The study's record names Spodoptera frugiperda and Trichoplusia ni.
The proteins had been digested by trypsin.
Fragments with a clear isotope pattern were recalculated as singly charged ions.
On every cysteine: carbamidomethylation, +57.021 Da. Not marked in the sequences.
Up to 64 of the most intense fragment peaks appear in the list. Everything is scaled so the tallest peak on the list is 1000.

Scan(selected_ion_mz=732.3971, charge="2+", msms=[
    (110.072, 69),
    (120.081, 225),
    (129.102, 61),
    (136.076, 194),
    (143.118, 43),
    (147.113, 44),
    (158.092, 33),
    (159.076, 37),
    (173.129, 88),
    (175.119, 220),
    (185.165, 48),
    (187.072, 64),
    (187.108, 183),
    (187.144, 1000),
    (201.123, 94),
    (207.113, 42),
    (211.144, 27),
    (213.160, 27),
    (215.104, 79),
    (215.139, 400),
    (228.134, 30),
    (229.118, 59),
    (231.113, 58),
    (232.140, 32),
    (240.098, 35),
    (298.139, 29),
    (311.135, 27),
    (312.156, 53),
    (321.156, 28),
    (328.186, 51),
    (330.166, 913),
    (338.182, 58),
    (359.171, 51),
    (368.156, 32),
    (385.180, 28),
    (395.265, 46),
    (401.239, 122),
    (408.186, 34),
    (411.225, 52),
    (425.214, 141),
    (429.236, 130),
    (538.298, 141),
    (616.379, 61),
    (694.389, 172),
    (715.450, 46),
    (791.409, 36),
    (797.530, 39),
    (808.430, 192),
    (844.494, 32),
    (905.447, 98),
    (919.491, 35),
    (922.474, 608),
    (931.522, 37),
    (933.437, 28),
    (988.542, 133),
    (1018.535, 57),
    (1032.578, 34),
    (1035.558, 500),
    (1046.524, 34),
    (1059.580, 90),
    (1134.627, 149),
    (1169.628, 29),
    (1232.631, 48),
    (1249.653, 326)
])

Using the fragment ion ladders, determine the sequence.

Charge 2+ and m/z 732.3971 put the neutral mass of the precursor at 1462.780 Da.

y-ion ladder, read starting at the C-terminus, from H2O plus a proton (19.018):
y1 175.119: +156.101 = R
y2 338.182: +163.063 = Y
y3 425.214: +87.032 = S
y4 538.298: +113.084 = L/I
y ion 694.389: +156.091 = a mass that would fit R, or G + V
y ion 808.430: +114.041 = N
y ion 922.474: +114.044 = N
y ion 1035.558: +113.084 = L/I
y ion 1134.627: +99.069 = V
y ion 1249.653: +115.026 = D
Step from the last y ion to MH+: 214.13 = a mass that would fit L/I + T

From a start of one proton (1.007), the b ions read from the N-terminal end:
b2 215.139: +214.132 = a mass that would fit L/I + T
b3 330.166: +115.027 = D
b4 429.236: +99.070 = V

So far the sequence reads <214.132>DVLNN<156.091>LSYR, with masses in place of the unread parts. Leu and Ile weigh the same, so both are written L.

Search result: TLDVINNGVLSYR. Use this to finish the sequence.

Gap 214.132 -> TL (214.132)
Gap 156.091 -> GV (156.090)
The peptide's calculated mass is 1462.778 Da.

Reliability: 0.99
Ion assignments: 187.144 a2+; 330.166 b3+; 922.474 y8+; 1035.558 y9+; 215.139 b2+; 1249.653 y11+; 175.119 y1+; 136.076 immonium Y; 808.430 y7+; 187.108 int(DV-CO); 694.389 y6+; 1134.627 y10+; 425.214 y3+; 538.298 y4+; 429.236 b4+; 401.239 a4+; 905.447 y8-NH3+; 201.123 int(LS); 173.129 int(LS-CO); 215.104 int(DV); 229.118 int(LD); 338.182 y2+; 1018.535 y9-NH3+; 312.156 b3-H2O+; 411.225 b4-H2O+; 328.186 int(LDV); 185.165 int(VI-CO); 1232.631 y11-NH3+; 791.409 y7-NH3+; 408.186 y3-NH3+; 158.092 y1-NH3+; 228.134 int(IN); 385.180 int(NNGV); 321.156 y2-NH3+; 213.160 int(VI)